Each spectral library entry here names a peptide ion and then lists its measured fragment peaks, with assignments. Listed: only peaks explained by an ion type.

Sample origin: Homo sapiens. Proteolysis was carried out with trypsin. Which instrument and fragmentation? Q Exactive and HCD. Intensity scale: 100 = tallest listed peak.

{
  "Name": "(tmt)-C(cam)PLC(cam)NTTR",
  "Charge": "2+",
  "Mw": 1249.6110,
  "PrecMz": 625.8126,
  "ions": [[230.170,100,"tag ion"],[861.422,68,"y7"],[390.200,58,"b1"],[362.205,55,"a1"],[175.119,47,"y1"],[600.337,27,"b3"],[760.367,22,"b4"],[874.409,17,"b5"],[158.092,10,"y1-NH3"],[371.174,10,"internal-PLC(cam)"],[276.167,6,"y2"],[616.806,5,"p-H2O^2+"],[133.043,4,"C(cam) immonium"],[259.140,4,"y2-NH3"]]
}
Estimated probability: 98%

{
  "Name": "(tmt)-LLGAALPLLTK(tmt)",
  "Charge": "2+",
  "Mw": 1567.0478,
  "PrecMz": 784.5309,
  "ions": [[800.545,100,"y5"],[230.170,97,"tag ion"],[655.435,92,"b5"],[343.255,64,"b1"],[768.519,63,"b6"],[584.398,58,"b4"],[376.276,47,"y1"],[456.339,38,"b2"],[477.323,35,"y2"],[590.408,29,"y3"],[315.259,29,"a1"],[513.362,22,"b3"],[913.636,20,"y6"],[1112.727,19,"y9"],[978.657,14,"b8"],[1225.808,11,"y10"],[627.441,11,"a5"],[556.402,6,"a4"],[428.344,5,"a2"],[703.494,5,"y4"],[740.526,5,"a6"],[211.145,5,"internal-LP"],[984.667,4,"y7"]]
}
Estimated probability: 99%

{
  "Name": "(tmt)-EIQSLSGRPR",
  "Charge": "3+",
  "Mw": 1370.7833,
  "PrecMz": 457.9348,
  "ions": [[230.170,100,"tag ion"],[555.299,37,"y5-NH3"],[359.213,37,"b1"],[472.298,30,"b2"],[175.119,24,"y1"],[600.355,23,"b3"],[687.387,22,"b4"],[755.416,15,"y7-NH3"],[572.326,15,"y5"],[272.171,14,"y2"],[468.267,13,"y4-NH3"],[255.145,13,"y2-NH3"],[669.378,11,"b4-H2O"],[772.440,9,"y7"],[444.302,5,"a2"],[507.297,5,"y9^2+"],[485.293,5,"y4"],[254.162,4,"y2-H2O"],[331.219,4,"a1"],[599.349,3,"b9^2+"],[450.754,3,"y8^2+"]]
}
Estimated probability: 99%

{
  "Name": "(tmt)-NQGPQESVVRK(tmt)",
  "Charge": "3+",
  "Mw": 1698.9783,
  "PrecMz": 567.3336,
  "ions": [[230.170,100,"tag ion"],[529.293,52,"b3"],[376.276,38,"y1"],[614.419,34,"y3-NH3"],[409.276,29,"y5^2+"],[472.272,28,"b2"],[561.994,23,"p-NH3^3+ 13C"],[344.213,22,"b1"],[515.349,19,"y2-NH3"],[561.661,17,"p-NH3^3+"],[883.447,15,"b6"],[754.406,15,"b5"],[614.864,14,"y9^2+"],[586.354,12,"y8^2+"],[800.521,12,"y5-NH3"],[678.891,11,"y10^2+"],[713.487,10,"y4-NH3"],[316.219,10,"a1"],[970.479,9,"b7"],[1171.693,8,"y8"],[817.547,8,"y5"],[444.275,5,"a2"],[1228.728,5,"y9"],[512.268,4,"b3-NH3"],[662.863,4,"b10^2+"],[355.160,4,"internal-PQE"]]
}
Estimated probability: 99%

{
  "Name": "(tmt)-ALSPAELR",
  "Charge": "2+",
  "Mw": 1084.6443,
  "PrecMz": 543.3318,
  "ions": [[288.203,100,"y2"],[175.119,89,"y1"],[230.170,86,"tag ion"],[501.323,66,"b3"],[798.455,53,"b6"],[301.208,40,"b1"],[414.291,37,"b2"],[158.092,34,"y1-NH3"],[273.212,28,"a1"],[669.416,27,"b5"],[770.462,21,"a6"],[298.140,18,"internal-PAE"],[483.312,15,"b3-H2O"],[473.330,15,"a3"],[585.336,14,"y5"],[785.454,13,"y7"],[568.309,12,"y5-NH3"],[672.369,11,"y6"],[271.176,10,"y2-NH3"],[641.419,9,"a5"],[169.097,4,"internal-PA"],[411.224,4,"internal-PAEL"],[386.296,3,"a2"]]
}
Estimated probability: 98%

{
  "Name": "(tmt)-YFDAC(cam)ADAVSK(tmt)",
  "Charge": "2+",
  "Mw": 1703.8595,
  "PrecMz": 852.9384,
  "ions": [[230.170,100,"tag ion"],[655.329,40,"b3"],[376.276,35,"y1"],[463.308,28,"y2"],[1072.457,24,"b7"],[393.233,23,"b1"],[633.414,22,"y4"],[365.239,13,"a1"],[886.393,10,"b5"],[726.366,9,"b4"],[1050.538,9,"y8"],[1143.495,5,"b8"],[562.377,5,"y3"],[748.439,5,"y5"],[540.303,5,"b2"],[1242.567,5,"b9"],[979.505,4,"y7"],[1165.574,4,"y9"],[418.138,4,"internal-DAC(cam)A"],[858.398,3,"a5"],[615.407,3,"y4-H2O"]]
}
Estimated probability: 99%